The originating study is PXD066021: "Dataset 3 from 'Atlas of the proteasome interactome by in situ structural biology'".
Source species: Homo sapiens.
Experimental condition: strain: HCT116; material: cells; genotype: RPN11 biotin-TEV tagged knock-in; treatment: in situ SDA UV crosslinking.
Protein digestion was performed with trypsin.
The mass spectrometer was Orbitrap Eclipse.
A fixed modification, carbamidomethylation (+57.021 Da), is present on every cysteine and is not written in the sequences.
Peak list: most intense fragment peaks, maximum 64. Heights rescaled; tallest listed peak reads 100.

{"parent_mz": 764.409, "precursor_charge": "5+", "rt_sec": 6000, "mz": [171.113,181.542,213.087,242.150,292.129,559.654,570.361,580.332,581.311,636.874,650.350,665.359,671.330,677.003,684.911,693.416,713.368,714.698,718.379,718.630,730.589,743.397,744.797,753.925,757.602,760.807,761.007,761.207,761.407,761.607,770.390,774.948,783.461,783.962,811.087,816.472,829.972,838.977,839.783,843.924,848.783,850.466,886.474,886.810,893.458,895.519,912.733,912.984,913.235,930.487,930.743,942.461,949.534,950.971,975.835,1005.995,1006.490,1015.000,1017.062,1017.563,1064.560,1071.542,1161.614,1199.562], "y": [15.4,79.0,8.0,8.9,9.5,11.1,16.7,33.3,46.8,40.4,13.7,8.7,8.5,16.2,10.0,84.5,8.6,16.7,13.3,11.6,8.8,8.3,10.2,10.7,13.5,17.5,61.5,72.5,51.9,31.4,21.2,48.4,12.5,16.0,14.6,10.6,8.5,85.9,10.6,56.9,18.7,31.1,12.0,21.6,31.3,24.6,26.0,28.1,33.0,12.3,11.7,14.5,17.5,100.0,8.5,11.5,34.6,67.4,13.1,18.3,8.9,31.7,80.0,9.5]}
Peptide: unknown